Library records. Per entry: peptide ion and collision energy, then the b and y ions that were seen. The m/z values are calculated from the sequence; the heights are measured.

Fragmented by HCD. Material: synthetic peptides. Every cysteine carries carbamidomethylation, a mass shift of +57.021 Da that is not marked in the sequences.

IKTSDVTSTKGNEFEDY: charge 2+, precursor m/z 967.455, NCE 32
m/z=182.081 abundance=370 id=y1
m/z=242.186 abundance=999 id=b2
m/z=297.108 abundance=340 id=y2
m/z=343.234 abundance=450 id=b3
m/z=426.151 abundance=50 id=y3
m/z=430.266 abundance=70 id=b4
m/z=545.293 abundance=350 id=b5
m/z=573.219 abundance=130 id=y4
m/z=644.361 abundance=290 id=b6
m/z=681.349 abundance=70 id=b13²⁺
m/z=745.409 abundance=210 id=b7
m/z=754.883 abundance=130 id=b14²⁺
m/z=819.404 abundance=170 id=b15²⁺
m/z=832.441 abundance=90 id=b8
m/z=876.918 abundance=320 id=b16²⁺
m/z=910.913 abundance=130 id=y16²⁺
m/z=933.489 abundance=60 id=b9
m/z=1001.421 abundance=310 id=y8
m/z=1061.584 abundance=130 id=b10
m/z=1102.469 abundance=200 id=y9
m/z=1189.501 abundance=280 id=y10
m/z=1290.548 abundance=420 id=y11
m/z=1361.691 abundance=60 id=b13
m/z=1389.617 abundance=180 id=y12
m/z=1504.644 abundance=100 id=y13
m/z=1591.676 abundance=130 id=y14
m/z=1692.724 abundance=210 id=y15

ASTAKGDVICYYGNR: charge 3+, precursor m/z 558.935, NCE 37
m/z=159.076 abundance=50 id=b2
m/z=175.119 abundance=180 id=y1
m/z=260.124 abundance=20 id=b3
m/z=289.162 abundance=30 id=y2
m/z=331.161 abundance=50 id=b4
m/z=346.183 abundance=480 id=y3
m/z=416.674 abundance=40 id=y6²⁺
m/z=459.256 abundance=50 id=b5
m/z=509.247 abundance=899 id=y4
m/z=516.278 abundance=40 id=b6
m/z=631.305 abundance=310 id=b7
m/z=672.310 abundance=919 id=y5
m/z=672.822 abundance=30 id=y11²⁺
m/z=730.373 abundance=599 id=b8
m/z=832.341 abundance=999 id=y6
m/z=843.457 abundance=150 id=b9
m/z=945.425 abundance=70 id=y7
m/z=1003.488 abundance=40 id=b10
m/z=1044.493 abundance=20 id=y8
m/z=1216.542 abundance=70 id=y10

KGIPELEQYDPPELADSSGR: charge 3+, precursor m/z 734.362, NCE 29
m/z=175.119 abundance=20 id=y1
m/z=299.208 abundance=100 id=b3
m/z=406.204 abundance=70 id=y4
m/z=466.228 abundance=160 id=y9²⁺
m/z=514.754 abundance=999 id=y10²⁺
m/z=521.231 abundance=60 id=y5
m/z=525.303 abundance=40 id=b5
m/z=572.267 abundance=20 id=y11²⁺
m/z=592.269 abundance=120 id=y6
m/z=638.387 abundance=70 id=b6
m/z=705.353 abundance=110 id=y7
m/z=767.430 abundance=100 id=b7
m/z=834.395 abundance=80 id=y8
m/z=895.488 abundance=120 id=b8
m/z=931.448 abundance=310 id=y9
m/z=1028.501 abundance=300 id=y10
m/z=1058.552 abundance=50 id=b9
m/z=1143.528 abundance=30 id=y11
m/z=1173.579 abundance=390 id=b10
m/z=1270.631 abundance=10 id=b11

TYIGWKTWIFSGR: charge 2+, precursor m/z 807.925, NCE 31
m/z=175.119 abundance=80 id=y1
m/z=232.140 abundance=40 id=y2
m/z=265.118 abundance=749 id=b2
m/z=319.172 abundance=110 id=y3
m/z=378.202 abundance=90 id=b3
m/z=435.224 abundance=180 id=b4
m/z=466.241 abundance=280 id=y4
m/z=497.777 abundance=120 id=y8²⁺
m/z=579.325 abundance=240 id=y5
m/z=590.817 abundance=70 id=y9²⁺
m/z=619.327 abundance=200 id=y10²⁺
m/z=621.303 abundance=70 id=b5
m/z=675.870 abundance=629 id=y11²⁺
m/z=757.401 abundance=150 id=y12²⁺
m/z=765.404 abundance=380 id=y6
m/z=850.446 abundance=80 id=b7
m/z=866.452 abundance=999 id=y7
m/z=994.547 abundance=709 id=y8
m/z=1036.525 abundance=40 id=b8
m/z=1149.609 abundance=30 id=b9
m/z=1180.626 abundance=240 id=y9
m/z=1237.648 abundance=849 id=y10
m/z=1350.732 abundance=250 id=y11

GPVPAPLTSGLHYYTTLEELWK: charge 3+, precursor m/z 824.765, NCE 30
m/z=147.113 abundance=70 id=y1
m/z=155.081 abundance=999 id=b2
m/z=254.150 abundance=240 id=b3
m/z=333.192 abundance=240 id=y2
m/z=351.203 abundance=20 id=b4
m/z=422.240 abundance=40 id=b5
m/z=446.276 abundance=90 id=y3
m/z=575.319 abundance=100 id=y4
m/z=704.361 abundance=60 id=y5
m/z=741.867 abundance=50 id=y11²⁺
m/z=817.445 abundance=40 id=y6
m/z=826.920 abundance=20 id=y13²⁺
m/z=870.436 abundance=80 id=y14²⁺
m/z=918.493 abundance=50 id=y7
m/z=920.959 abundance=230 id=y15²⁺
m/z=977.501 abundance=110 id=y16²⁺
m/z=1019.541 abundance=100 id=y8
m/z=1026.028 abundance=749 id=y17²⁺
m/z=1061.546 abundance=150 id=y18²⁺
m/z=1110.073 abundance=659 id=y19²⁺
m/z=1159.607 abundance=40 id=y20²⁺
m/z=1182.604 abundance=110 id=y9
m/z=1345.667 abundance=110 id=y10
m/z=1482.726 abundance=80 id=y11
m/z=1652.832 abundance=20 id=y13
m/z=1739.864 abundance=20 id=y14

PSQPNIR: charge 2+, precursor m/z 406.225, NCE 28
m/z=175.119 abundance=80 id=y1
m/z=185.092 abundance=160 id=b2
m/z=250.153 abundance=30 id=y4²⁺
m/z=288.203 abundance=30 id=y2
m/z=313.151 abundance=70 id=b3
m/z=402.246 abundance=20 id=y3
m/z=499.299 abundance=999 id=y4
m/z=627.357 abundance=280 id=y5
m/z=714.389 abundance=759 id=y6

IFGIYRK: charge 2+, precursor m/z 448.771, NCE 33
m/z=147.113 abundance=60 id=y1
m/z=261.160 abundance=60 id=b2
m/z=290.184 abundance=10 id=y4²⁺
m/z=303.214 abundance=20 id=y2
m/z=318.181 abundance=60 id=b3
m/z=318.695 abundance=40 id=y5²⁺
m/z=392.229 abundance=150 id=y6²⁺
m/z=466.277 abundance=130 id=y3
m/z=579.361 abundance=60 id=y4
m/z=636.383 abundance=999 id=y5
m/z=783.451 abundance=539 id=y6

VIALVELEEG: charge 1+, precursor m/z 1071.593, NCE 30
m/z=205.082 abundance=40 id=y2
m/z=213.160 abundance=310 id=b2
m/z=284.197 abundance=999 id=b3
m/z=334.124 abundance=50 id=y3
m/z=397.281 abundance=629 id=b4
m/z=496.349 abundance=250 id=b5
m/z=625.392 abundance=420 id=b6
m/z=738.476 abundance=60 id=b7
m/z=867.519 abundance=40 id=b8

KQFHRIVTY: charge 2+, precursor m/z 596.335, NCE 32
m/z=182.081 abundance=216 id=y1
m/z=257.161 abundance=79 id=b2
m/z=283.129 abundance=227 id=y2
m/z=405.740 abundance=102 id=b6²⁺
m/z=455.275 abundance=363 id=b7²⁺
m/z=505.798 abundance=182 id=b8²⁺
m/z=532.288 abundance=57 id=y8²⁺
m/z=651.382 abundance=170 id=y5
m/z=697.389 abundance=57 id=b5
m/z=788.441 abundance=386 id=y6
m/z=909.542 abundance=102 id=b7
m/z=935.510 abundance=999 id=y7
m/z=1063.568 abundance=500 id=y8

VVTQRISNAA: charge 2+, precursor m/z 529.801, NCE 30
m/z=161.092 abundance=90 id=y2
m/z=199.144 abundance=370 id=b2
m/z=275.135 abundance=30 id=y3
m/z=300.192 abundance=30 id=b3
m/z=362.167 abundance=20 id=y4
m/z=430.733 abundance=40 id=y8²⁺
m/z=449.759 abundance=30 id=b8²⁺
m/z=480.267 abundance=20 id=y9²⁺
m/z=485.277 abundance=70 id=b9²⁺
m/z=584.352 abundance=60 id=b5
m/z=631.352 abundance=60 id=y6
m/z=697.436 abundance=60 id=b6
m/z=759.411 abundance=100 id=y7
m/z=784.468 abundance=70 id=b7
m/z=860.458 abundance=999 id=y8
m/z=898.510 abundance=110 id=b8
m/z=959.527 abundance=90 id=y9
m/z=969.548 abundance=20 id=b9

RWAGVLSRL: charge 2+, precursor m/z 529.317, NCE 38
m/z=132.102 abundance=450 id=y1
m/z=288.203 abundance=70 id=y2
m/z=343.188 abundance=60 id=b2
m/z=375.235 abundance=120 id=y3
m/z=414.225 abundance=120 id=b3
m/z=463.770 abundance=649 id=b8²⁺
m/z=488.319 abundance=70 id=y4
m/z=570.315 abundance=999 id=b5
m/z=644.409 abundance=310 id=y6
m/z=683.399 abundance=669 id=b6
m/z=715.446 abundance=719 id=y7
m/z=770.431 abundance=440 id=b7
m/z=901.525 abundance=889 id=y8

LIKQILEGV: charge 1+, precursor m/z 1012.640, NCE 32
m/z=227.175 abundance=80 id=b2
m/z=304.150 abundance=30 id=y3
m/z=355.270 abundance=90 id=b3
m/z=417.234 abundance=40 id=y4
m/z=483.329 abundance=999 id=b4
m/z=530.318 abundance=20 id=y5
m/z=596.413 abundance=490 id=b5
m/z=658.377 abundance=60 id=y6
m/z=709.497 abundance=210 id=b6
m/z=786.472 abundance=190 id=y7
m/z=838.540 abundance=200 id=b7
m/z=895.561 abundance=60 id=b8